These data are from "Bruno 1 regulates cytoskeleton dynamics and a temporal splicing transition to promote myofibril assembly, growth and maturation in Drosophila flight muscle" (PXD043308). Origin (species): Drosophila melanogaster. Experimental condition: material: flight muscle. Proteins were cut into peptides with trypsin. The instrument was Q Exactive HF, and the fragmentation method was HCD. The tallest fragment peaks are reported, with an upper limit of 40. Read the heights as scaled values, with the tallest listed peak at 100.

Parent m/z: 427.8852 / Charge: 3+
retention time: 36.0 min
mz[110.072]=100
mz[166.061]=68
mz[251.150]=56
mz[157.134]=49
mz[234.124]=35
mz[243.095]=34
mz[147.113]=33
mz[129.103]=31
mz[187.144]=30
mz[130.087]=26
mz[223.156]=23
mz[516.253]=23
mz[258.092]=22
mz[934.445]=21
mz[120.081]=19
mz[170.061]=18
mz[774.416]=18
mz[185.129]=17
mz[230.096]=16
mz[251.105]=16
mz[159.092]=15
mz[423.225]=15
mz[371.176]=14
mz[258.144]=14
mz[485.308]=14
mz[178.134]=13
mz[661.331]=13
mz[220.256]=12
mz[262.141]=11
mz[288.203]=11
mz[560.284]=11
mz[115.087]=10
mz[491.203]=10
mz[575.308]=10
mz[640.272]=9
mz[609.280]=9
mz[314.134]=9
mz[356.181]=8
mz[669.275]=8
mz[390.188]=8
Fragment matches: 147.113: y1, 423.225: y3, 560.284: y4, 661.331: y5, 774.416: y6, 934.445: y7, 516.253: y8(2+), 390.188: y9(3+), 251.150: b2, 129.103: y1-H2O, 130.087: y1-NH3, 258.144: y2-H2O, 223.156: a2, 230.096: internal PC[Carbamidomethyl]-CO, 258.092: internal PC[Carbamidomethyl], 371.176: internal PC[Carbamidomethyl]L, 609.280: internal PC[Carbamidomethyl]LTH, 110.072: immonium H, 120.081: immonium F
Candidate: IHPC[Carbamidomethyl]LTHFEK, probability 99%
Modifications: carbamidomethylation on C4 | Molecular formula: C58H88N16O15S | Explained intensity: 54% | Bond coverage: 8 of 9 | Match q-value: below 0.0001 | Order not shown by the fragments: F8-E9